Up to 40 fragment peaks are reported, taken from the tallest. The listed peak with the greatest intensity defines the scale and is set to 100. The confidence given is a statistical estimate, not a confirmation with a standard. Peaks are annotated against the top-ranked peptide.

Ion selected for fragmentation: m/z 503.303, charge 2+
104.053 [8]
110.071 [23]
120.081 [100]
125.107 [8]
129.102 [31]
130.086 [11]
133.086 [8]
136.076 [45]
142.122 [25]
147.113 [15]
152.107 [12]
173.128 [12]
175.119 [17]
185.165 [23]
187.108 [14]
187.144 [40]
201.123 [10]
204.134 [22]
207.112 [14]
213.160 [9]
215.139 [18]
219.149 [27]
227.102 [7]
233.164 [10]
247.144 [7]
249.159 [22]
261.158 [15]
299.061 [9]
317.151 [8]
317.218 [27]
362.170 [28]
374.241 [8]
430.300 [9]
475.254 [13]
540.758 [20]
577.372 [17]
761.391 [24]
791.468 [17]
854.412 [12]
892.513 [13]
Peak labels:
147.113: y1
213.160: b2
129.102: y1-H2O
130.086: y1-NH3
201.123: y2-NH3
185.165: a2
120.081: immonium F
Proposed peptides:
1) VLVTLFDAK (prob. 60%)
Observed mass: 1004.591 Da

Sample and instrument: Species sampled: Drosophila melanogaster. For digestion, trypsin was used. Peptides were fragmented with HCD and the spectra were recorded on Q Exactive.